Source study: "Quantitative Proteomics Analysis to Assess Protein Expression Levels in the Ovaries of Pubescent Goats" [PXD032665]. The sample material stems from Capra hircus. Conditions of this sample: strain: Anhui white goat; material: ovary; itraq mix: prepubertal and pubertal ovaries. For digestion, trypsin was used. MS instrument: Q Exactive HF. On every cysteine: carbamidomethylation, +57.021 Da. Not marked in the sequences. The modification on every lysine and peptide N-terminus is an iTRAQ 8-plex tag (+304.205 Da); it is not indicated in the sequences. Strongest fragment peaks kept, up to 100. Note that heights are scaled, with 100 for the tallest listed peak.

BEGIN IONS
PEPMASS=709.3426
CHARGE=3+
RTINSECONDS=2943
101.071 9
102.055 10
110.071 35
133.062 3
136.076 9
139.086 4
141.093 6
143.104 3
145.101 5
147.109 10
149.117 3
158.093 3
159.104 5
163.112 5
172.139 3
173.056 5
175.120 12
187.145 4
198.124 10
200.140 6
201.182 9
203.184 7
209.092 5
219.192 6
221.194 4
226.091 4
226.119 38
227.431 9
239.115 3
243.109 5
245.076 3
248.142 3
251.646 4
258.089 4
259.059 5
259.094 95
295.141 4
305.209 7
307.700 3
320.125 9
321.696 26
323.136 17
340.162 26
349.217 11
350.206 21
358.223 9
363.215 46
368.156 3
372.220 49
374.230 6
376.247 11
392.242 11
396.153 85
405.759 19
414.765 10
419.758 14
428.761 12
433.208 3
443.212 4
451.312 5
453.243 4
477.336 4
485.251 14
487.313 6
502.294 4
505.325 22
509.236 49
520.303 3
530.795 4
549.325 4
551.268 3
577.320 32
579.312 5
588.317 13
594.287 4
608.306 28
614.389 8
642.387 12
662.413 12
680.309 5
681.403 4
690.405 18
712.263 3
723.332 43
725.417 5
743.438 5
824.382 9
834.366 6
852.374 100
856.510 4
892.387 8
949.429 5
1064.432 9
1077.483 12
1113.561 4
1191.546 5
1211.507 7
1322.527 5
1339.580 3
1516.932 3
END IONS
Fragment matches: y_1 at 175.12; y_3 at 485.25; y_6 at 892.39; y_8 at 1064.43; y_9 at 1211.51; y_10 at 1339.58; b_1 at 376.25; b_3 at 520.30; b_4 at 577.32; b_5 at 690.41; y_1-NH3 at 158.09; y_10-NH3 at 1322.53; b_3-H2O at 502.29; a_5 at 662.41; Q immonium at 101.07; E immonium at 102.06; Y immonium at 136.08
Candidate peptides: {"ASGGLPQFGDEYDFYR": "90%"}
PTMs: only the fixed ones | Chemical formula: C90[13C]7H136N23[15N]O30 | Intensity explained: 13% | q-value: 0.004